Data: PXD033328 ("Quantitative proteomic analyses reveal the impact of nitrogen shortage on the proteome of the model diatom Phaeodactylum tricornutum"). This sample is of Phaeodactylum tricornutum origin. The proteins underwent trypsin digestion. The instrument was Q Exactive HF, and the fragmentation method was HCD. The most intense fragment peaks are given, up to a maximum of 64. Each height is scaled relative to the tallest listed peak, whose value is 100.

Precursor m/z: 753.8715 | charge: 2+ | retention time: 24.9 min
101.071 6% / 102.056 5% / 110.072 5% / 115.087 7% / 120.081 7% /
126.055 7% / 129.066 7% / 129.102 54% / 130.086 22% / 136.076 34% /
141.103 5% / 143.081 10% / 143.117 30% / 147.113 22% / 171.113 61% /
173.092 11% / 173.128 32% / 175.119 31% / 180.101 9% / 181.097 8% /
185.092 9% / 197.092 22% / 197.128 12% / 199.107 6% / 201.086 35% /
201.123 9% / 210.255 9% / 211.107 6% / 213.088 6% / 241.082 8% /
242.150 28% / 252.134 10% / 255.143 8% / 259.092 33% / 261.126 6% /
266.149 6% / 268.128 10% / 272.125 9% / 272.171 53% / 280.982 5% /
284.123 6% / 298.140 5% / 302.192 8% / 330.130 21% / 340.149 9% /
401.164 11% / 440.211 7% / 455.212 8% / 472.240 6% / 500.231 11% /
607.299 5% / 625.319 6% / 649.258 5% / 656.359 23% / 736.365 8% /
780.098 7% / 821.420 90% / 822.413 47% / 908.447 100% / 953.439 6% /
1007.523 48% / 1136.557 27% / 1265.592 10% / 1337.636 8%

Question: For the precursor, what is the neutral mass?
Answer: The m/z less the proton mass (1.00728), all multiplied by 2, is 1505.728 Da.

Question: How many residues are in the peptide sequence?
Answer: Peptide length = 14 residues.

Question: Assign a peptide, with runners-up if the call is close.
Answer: VAAEEVSPSYTTPR
Confidence: 99%
Also possible: none

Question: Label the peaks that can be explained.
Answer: 908.447 -> y8 | 821.420 -> y7 | 171.113 -> b2 | 272.171 -> y2 | 1007.523 -> y9 | 201.086 -> int(AE) | 136.076 -> Y immonium | 259.092 -> int(EE) | 175.119 -> y1 | 143.117 -> a2 | 242.150 -> b3 | 1136.557 -> y10 | 330.130 -> int(AEE) | 401.164 -> int(AAEE) | 173.092 -> int(AE-CO) | 500.231 -> b5 | 1265.592 -> y11 | 143.081 -> int(AA) | 185.092 -> int(SP) | 272.125 -> int(AAE) | 255.143 -> y2-NH3 | 181.097 -> int(TP-H2O) | 241.082 -> int(EE-H2O) | 115.087 -> int(AA-CO) | 199.107 -> int(TP) | 472.240 -> a5 | 102.056 -> E immonium

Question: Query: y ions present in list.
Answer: y1, y2, y7, y8, y9, y10 and y11.

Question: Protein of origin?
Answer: Uncharacterized protein (PHATRDRAFT_42911, B7FQ00), residues 260 to 273.

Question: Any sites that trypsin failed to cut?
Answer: No missed sites.

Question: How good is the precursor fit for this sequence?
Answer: Taking 753.8754 as the calculated m/z, the error equals -5.1 ppm.